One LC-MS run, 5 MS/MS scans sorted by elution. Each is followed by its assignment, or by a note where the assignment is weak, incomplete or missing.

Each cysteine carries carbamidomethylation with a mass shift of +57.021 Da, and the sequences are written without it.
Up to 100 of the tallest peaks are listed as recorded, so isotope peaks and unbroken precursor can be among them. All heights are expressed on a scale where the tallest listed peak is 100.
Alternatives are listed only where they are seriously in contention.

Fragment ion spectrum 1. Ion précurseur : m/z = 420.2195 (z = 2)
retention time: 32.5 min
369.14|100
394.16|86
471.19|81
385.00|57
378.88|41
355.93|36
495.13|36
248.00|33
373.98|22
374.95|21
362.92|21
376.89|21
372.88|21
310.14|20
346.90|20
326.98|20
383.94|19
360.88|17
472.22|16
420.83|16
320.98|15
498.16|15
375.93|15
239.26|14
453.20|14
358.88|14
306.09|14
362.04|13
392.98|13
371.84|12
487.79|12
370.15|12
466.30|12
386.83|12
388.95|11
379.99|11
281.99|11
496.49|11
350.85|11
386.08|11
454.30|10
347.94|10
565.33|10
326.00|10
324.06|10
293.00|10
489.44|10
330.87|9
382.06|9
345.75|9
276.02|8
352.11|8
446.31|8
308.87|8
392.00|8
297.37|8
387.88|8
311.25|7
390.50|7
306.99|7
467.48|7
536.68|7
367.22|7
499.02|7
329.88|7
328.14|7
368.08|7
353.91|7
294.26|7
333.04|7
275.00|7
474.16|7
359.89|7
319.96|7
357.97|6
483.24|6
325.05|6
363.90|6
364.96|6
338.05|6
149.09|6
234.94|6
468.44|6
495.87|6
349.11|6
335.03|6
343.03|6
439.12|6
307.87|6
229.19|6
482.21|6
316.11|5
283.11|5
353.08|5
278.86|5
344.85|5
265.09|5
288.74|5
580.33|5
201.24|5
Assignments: -
Possible sequences: no peptide assigned
Measured neutral mass: 838.424 Da

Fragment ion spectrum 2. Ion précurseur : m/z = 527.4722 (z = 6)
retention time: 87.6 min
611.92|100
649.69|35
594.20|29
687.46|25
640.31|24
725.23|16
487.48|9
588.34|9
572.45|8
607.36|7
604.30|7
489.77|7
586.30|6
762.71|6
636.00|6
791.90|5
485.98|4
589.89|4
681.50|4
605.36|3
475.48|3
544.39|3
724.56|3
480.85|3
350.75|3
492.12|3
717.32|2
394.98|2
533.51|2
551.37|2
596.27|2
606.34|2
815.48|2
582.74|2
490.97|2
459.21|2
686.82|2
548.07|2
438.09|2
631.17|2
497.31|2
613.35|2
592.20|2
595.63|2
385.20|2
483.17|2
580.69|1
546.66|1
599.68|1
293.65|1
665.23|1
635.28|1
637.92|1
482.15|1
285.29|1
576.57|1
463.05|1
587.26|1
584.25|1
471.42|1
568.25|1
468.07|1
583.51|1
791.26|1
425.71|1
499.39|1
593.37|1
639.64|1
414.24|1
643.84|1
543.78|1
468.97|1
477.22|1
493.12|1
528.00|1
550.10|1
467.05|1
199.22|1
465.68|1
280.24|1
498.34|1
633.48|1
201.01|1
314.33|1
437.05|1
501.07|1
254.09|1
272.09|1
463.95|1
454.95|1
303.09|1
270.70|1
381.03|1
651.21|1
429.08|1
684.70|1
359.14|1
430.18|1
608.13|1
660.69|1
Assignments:
ion	m/z
y15³⁺	588.34
y16³⁺ +A	611.92
y17³⁺ +L	649.69
y18³⁺ +L	687.46
y19³⁺ +L	725.23
b6	604.30
b7 +L	717.32
b11²⁺	551.37
b6-H2O	586.30
b6-H2O isotope	587.26
b6 isotope	605.36
Possible sequences: {"DAKSTTLASLLLLASLHNRRIHITNVSSK": "90%"}
Theoretical neutral mass: 3158.7888 Da
Bonds covered: 7 of 28
Taxon: Schizosaccharomyces pombe
Measured neutral mass: 3158.790 Da

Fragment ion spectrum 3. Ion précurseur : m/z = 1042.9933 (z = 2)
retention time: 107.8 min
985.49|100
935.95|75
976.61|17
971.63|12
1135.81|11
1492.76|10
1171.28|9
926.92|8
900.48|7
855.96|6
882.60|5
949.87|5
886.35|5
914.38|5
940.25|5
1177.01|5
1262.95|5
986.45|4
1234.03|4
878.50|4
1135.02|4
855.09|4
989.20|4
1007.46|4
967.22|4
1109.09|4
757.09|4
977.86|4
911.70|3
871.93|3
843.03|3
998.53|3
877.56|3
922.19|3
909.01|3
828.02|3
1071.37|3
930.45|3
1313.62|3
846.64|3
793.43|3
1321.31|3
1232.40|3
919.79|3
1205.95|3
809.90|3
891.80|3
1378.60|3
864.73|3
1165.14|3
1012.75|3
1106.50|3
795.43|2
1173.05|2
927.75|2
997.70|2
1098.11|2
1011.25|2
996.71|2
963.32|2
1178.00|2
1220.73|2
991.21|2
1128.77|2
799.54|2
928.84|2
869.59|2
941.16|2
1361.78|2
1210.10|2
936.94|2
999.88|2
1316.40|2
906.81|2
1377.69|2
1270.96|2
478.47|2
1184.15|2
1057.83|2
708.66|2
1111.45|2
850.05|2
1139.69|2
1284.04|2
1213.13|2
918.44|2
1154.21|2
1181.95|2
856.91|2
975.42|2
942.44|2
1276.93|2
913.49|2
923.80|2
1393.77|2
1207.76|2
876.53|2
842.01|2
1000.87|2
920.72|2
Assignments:
ion	m/z
b7	795.43
b9 +PD	1007.46
b10 +V	1106.50
b14	1492.76
b17²⁺ +CFA	935.95
y18-H2O²⁺ or b18-H2O²⁺	976.61
y18²⁺ or b18²⁺	985.49
Possible sequences: {"DAVLMQHPDVSEAVCFAVP": "70%", "another sequence or form": "30%"}
Measured neutral mass: 2083.972 Da

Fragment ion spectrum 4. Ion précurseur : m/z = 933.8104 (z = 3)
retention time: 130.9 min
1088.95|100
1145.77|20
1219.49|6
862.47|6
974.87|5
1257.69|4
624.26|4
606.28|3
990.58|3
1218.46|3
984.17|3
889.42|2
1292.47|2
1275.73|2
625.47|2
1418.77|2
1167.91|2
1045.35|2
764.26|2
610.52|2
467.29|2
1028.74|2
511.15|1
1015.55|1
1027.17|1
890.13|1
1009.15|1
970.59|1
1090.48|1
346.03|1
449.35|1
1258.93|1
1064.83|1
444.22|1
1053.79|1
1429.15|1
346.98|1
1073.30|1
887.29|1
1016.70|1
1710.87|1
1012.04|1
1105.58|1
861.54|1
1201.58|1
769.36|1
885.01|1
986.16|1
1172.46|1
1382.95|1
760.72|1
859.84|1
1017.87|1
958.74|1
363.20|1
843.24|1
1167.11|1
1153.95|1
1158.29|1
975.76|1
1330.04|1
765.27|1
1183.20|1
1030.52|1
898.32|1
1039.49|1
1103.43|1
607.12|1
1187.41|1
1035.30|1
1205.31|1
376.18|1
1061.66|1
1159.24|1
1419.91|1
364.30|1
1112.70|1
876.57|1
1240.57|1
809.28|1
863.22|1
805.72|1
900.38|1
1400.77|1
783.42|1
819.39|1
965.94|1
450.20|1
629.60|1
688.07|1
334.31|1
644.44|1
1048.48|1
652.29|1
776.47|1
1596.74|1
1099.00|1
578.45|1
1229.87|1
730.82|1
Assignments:
ion	m/z
y17²⁺	974.87
y19²⁺ +PM	1088.95
y21²⁺ +FL	1218.46
y22²⁺ +F	1292.47
b5	624.26
b5-H2O	606.28
b5-H2O isotope	607.12
Possible sequences: {"DTFFLPMPLISHPLYSSSWIPTLH": "90%"}
Theoretical neutral mass: 2798.4142 Da
Bonds covered: 4 of 23
Taxon: Schizosaccharomyces pombe
Measured neutral mass: 2798.409 Da

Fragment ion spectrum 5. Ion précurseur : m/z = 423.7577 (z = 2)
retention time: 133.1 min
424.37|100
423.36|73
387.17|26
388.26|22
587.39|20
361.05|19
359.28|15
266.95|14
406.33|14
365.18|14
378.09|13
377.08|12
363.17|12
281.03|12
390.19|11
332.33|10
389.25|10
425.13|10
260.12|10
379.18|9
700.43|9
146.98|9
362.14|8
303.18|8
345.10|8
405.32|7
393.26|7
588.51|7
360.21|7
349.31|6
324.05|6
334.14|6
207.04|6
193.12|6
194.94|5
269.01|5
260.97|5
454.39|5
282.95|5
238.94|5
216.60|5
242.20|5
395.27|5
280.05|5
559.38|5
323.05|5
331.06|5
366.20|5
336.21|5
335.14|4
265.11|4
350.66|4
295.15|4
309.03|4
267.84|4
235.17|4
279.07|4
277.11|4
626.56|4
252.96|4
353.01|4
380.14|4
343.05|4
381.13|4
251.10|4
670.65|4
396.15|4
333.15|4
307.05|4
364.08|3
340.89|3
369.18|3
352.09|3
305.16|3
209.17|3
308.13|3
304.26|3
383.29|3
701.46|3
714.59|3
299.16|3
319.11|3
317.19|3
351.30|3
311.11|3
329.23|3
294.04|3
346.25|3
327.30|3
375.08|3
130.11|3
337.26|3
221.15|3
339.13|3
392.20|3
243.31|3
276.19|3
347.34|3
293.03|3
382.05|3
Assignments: -
Possible sequences: no reliable match
Measured neutral mass: 845.501 Da

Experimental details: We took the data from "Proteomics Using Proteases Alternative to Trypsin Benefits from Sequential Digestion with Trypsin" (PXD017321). This one is from Schizosaccharomyces pombe OY26. The sample: strain: oy26; material: whole cell lysate; extract: in-gel digest with AspN. Digestion was done with Asp-N. Instrument and fragmentation method: LTQ Orbitrap Elite, CID. Expect fragment mass errors of up to 0.5 m/z.